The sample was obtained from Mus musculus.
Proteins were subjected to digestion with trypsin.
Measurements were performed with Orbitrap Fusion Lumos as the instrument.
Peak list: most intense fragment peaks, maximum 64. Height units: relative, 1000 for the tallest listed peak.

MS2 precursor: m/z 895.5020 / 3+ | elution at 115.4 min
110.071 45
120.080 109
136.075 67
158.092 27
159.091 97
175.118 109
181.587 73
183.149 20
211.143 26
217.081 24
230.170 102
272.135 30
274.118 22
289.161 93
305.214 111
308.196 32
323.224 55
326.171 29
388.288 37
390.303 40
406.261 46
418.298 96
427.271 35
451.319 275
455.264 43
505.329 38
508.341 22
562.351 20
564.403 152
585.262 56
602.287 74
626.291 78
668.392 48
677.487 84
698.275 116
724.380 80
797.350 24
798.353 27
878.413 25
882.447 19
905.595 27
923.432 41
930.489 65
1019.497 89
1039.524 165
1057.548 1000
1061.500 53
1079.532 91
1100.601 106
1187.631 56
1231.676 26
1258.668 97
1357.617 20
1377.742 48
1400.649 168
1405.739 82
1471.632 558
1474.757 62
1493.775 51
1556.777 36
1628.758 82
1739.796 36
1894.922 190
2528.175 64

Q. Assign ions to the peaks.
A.
451.319  y1
1894.922  b14
564.403  y2
305.214  tag ion
120.080  imm(F)
1100.601  b7
159.091  imm(W)
1258.668  b9
418.298  b1
677.487  y3
1405.739  b10
1474.757  b11-H2O
1187.631  b8
1377.742  a10
390.303  a1
905.595  y5

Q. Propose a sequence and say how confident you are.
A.
  (+304.21)-IRPEGQDSAFSWTDLLIK(+304.21): 0.99